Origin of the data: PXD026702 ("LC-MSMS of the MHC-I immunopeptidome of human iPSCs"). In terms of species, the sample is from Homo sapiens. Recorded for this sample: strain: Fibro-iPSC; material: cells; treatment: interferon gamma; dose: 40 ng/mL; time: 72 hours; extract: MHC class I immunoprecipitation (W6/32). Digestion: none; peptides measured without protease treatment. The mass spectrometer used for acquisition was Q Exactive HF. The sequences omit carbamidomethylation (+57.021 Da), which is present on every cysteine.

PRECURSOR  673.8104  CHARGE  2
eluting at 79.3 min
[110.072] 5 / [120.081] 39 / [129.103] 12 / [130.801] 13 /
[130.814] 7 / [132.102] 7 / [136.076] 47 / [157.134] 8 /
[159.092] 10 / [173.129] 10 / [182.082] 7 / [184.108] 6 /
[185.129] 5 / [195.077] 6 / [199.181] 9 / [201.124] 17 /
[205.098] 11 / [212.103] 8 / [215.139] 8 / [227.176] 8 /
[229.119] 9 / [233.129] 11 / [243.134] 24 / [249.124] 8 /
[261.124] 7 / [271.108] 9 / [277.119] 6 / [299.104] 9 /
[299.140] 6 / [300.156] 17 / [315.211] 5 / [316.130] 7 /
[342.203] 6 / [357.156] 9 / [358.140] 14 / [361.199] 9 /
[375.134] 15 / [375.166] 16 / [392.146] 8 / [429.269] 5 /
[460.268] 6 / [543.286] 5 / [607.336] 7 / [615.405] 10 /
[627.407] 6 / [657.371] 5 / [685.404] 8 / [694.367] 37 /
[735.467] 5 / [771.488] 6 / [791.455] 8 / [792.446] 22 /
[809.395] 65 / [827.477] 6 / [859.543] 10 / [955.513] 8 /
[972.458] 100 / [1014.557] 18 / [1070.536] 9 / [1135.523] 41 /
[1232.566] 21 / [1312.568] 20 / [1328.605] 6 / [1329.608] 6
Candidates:
1. NPYYDSFVRW (99%)
Mods: none
Chemical formula: C65H83N15O17
Source protein: Leucine--tRNA ligase, cytoplasmic (LARS1, Q9P2J5)
Species: Homo sapiens
Observed mass: 1345.606 Da
Interpreted peaks: 120.081 -> Imm-F, 136.076 -> Imm-Y, 159.092 -> Imm-W, 184.108 -> a2, 195.077 -> b2-NH3, 205.098 -> y1, 212.103 -> b2, 233.129 -> int. PY-CO, 261.124 -> int. PY, 357.156 -> b3-H2O, 358.140 -> b3-NH3, 361.199 -> y2, 375.166 -> b3, 460.268 -> y3, 607.336 -> y4, 694.367 -> y5, 809.395 -> y6, 972.458 -> y7, 1135.523 -> y8, 1232.566 -> y9